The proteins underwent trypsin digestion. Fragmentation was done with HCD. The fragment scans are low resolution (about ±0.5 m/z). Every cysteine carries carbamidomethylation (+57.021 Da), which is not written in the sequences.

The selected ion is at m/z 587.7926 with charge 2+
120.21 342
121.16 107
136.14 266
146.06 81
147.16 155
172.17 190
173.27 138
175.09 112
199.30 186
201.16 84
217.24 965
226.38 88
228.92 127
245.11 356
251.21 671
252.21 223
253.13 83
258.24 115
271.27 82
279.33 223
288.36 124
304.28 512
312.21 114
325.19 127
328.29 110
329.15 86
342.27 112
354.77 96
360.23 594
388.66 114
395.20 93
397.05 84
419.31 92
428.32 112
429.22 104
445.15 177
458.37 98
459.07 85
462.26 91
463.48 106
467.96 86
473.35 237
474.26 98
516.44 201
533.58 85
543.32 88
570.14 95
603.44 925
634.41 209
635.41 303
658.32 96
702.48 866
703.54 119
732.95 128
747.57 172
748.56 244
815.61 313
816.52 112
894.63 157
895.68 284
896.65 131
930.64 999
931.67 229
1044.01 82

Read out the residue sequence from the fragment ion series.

A precursor at m/z 587.7926 with charge 2+ means a neutral mass of 1173.571 Da.

y series from the C-terminal end, starting value H2O + H+ (19.018):
y1 175.09: +156.07 = R
y2 304.28: +129.19 = E
y3 419.31: +115.03 = D
y4 516.44: +97.13 = P
y5 603.44: +87.00 = S
y6 702.48: +99.04 = V
y7 815.61: +113.13 = L/I
y8 930.64: +115.03 = D
Last y ion to MH+: 243.94 = a gap, perhaps D + E, or F + P, or L/I + M, or M(+15.99) + P

Start at 1.007 (a proton) and follow the b series from the N-terminus:
b2 245.11: +244.10 = a gap, perhaps D + E, or F + P, or L/I + M, or M(+15.99) + P
b3 360.23: +115.12 = D
b4 473.35: +113.12 = L/I

Result: <244.10>DLVSPDER, incomplete where a mass is shown. Mass does not tell L from I, so L stands for either.

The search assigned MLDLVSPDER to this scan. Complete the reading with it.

244.10 Da is ML, whose residues add up to 244.125.
Calculated mass 1173.570 Da; observed 1173.571 Da.

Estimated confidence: almost certain, 99%
Peak identities:
175.09 y1+
217.24 a2+
245.11 b2+
304.28 y2+
342.27 b3-H2O+
360.23 b3+
419.31 y3+
473.35 b4+
474.26 b4+ iso1
516.44 y4+
603.44 y5+
702.48 y6+
703.54 y6+ iso1
815.61 y7+
816.52 y7+ iso1
930.64 y8+
931.67 y8+ iso1